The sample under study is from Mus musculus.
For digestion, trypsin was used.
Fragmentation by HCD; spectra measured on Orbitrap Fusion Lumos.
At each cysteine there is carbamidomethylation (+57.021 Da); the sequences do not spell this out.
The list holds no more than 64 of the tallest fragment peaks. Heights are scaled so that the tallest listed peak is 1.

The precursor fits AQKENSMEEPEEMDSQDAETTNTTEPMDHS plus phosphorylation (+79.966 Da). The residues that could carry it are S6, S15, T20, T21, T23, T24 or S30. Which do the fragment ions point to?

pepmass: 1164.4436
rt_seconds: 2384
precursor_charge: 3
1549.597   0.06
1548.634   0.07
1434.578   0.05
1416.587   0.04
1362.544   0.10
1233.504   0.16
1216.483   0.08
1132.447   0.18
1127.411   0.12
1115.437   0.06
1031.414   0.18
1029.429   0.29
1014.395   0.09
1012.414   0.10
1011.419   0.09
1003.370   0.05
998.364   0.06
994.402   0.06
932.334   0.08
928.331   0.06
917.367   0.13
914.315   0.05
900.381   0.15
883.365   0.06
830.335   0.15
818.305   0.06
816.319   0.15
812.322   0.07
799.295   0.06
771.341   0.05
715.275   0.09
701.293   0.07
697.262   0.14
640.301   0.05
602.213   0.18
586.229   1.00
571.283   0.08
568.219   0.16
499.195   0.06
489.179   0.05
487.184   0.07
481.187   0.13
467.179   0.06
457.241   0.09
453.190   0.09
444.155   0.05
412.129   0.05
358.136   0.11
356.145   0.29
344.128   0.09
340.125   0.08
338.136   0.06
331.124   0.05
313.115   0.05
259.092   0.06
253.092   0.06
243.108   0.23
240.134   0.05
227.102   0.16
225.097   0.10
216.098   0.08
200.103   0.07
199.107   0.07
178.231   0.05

Looking at b8 at 998.364 and b9 at 1127.411, the match is with S6, not with S15. ion(s): b9 at 1127.411, y11 at 1233.504 and y12 at 1362.544 | fits: S6 | does not fit: T20. Putting the modification on S6 matches b9 at 1127.411, y10 at 1132.447 and y11 at 1233.504; putting it on T21 does not. Site: S6. Peptide: AQKENS[Phospho]MEEPEEMDSQDAETTNTTEPMDHS.

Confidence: 0.99
Peak labels: 199.107 = internal EP-CO; 200.103 = b2; 216.098 = internal SQ; 225.097 = y2-H2O; 227.102 = internal EP; 243.108 = y2; 253.092 = internal DH; 259.092 = internal EE; 313.115 = internal DSQ-H2O; 331.124 = internal DSQ; 338.136 = internal EEP-H2O; 340.125 = y3-H2O; 344.128 = internal PMD; 356.145 = internal EEP; 358.136 = y3; 457.241 = b4; 481.187 = internal PMDH; 487.184 = internal MEEP; 489.179 = y4; 568.219 = y5-H2O; 571.283 = b5; 586.229 = y5; 602.213 = internal PEEMD; 640.301 = b6-H3PO4; 697.262 = y6-H2O; 715.275 = y6; 771.341 = b7-H3PO4; 816.319 = y7; 830.335 = y15-NH3^2; 900.381 = b8-H3PO4; 917.367 = y8; 998.364 = b8; 1029.429 = b9-H3PO4; 1031.414 = y9; 1115.437 = y10-NH3; 1127.411 = b9; 1132.447 = y10; 1216.483 = y11-NH3; 1233.504 = y11; 1362.544 = y12